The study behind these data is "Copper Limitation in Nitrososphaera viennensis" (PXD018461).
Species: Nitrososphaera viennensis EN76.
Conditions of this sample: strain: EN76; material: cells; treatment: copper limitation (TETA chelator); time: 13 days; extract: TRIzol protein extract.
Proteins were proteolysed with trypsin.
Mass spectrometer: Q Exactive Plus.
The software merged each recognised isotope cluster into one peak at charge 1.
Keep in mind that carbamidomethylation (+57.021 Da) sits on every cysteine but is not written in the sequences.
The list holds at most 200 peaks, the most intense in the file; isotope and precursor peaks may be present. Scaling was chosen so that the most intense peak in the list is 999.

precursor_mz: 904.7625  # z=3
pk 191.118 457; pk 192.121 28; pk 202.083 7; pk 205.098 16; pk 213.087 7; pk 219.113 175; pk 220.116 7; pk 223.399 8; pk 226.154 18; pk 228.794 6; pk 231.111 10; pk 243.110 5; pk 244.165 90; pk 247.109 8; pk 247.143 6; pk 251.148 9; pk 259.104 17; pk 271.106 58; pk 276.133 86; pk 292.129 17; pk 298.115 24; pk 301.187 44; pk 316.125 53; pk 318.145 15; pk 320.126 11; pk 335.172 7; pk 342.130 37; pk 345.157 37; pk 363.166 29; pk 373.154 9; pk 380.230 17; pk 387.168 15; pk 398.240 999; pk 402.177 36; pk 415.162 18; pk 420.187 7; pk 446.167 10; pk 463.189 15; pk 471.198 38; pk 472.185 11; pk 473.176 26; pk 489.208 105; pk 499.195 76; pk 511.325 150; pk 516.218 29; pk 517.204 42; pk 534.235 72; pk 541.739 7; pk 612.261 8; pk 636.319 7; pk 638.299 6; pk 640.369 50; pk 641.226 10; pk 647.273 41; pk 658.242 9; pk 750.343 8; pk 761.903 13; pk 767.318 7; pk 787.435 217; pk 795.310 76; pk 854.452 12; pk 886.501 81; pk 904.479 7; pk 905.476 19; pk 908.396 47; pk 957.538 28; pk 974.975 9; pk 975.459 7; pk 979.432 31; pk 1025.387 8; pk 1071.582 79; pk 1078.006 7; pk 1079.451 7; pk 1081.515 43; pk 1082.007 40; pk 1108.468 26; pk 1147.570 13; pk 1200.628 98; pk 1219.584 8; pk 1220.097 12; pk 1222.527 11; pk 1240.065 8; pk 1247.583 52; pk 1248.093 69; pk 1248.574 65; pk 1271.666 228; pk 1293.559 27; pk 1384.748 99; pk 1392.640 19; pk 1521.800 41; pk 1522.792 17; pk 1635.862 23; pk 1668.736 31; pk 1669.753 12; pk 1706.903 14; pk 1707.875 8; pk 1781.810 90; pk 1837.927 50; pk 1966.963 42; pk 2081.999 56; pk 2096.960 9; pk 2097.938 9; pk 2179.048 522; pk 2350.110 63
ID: AFGSGNPDEMANHLAENAVFEIPGPK
Match confidence: 99%
Modifications: none | Formula: C119H178N32O39S | Calculated mass: 2711.2650 Da | Backbone bonds with an ion: 23 of 25 | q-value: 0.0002 | Source protein: SnoaL-like domain-containing protein (NVIE_013000, A0A060HJT8) | Order not fixed by the main ion series: A1-F2, P25-K26
Explained peaks: a_2 (191.118), a_2 M+1 (192.121), internal GSG (202.083), internal FG (205.098), internal PD (213.087), b_2 (219.113), b_2 M+1 (220.116), y_2-H2O (226.154), y_2 (244.165), internal VF (247.143), internal HL (251.148), internal SGN (259.104), b_3 (276.133), internal FGS (292.129), y_3 (301.187), internal GSGN (316.125), a_4 (335.172), internal PDE (342.130), b_4-H2O (345.157), b_4 (363.166), y_4-H2O (380.230), y_4 (398.240), b_5-H2O (402.177), b_5 (420.187), internal EMAN (446.167), y_5 (511.325), b_6-H2O (516.218), b_6-NH3 (517.204), b_6 (534.235), y_6 (640.369), y_7 (787.435), y_8 (886.501), y_9 (957.538), y_18-H2O^2+ (974.975), y_10 (1071.582), y_20-NH3^2+ (1081.515), y_20-NH3^2+ M+1 (1082.007), y_11 (1200.628), y_24^2+ (1247.583), y_24^2+ M+1 (1248.093), y_12 (1271.666), y_13 (1384.748), y_14 (1521.800), y_14 M+1 (1522.792), y_15 (1635.862), y_16 (1706.903), y_17 (1837.927), y_18 (1966.963), y_19 (2081.999), y_20 (2179.048), y_22 (2350.110)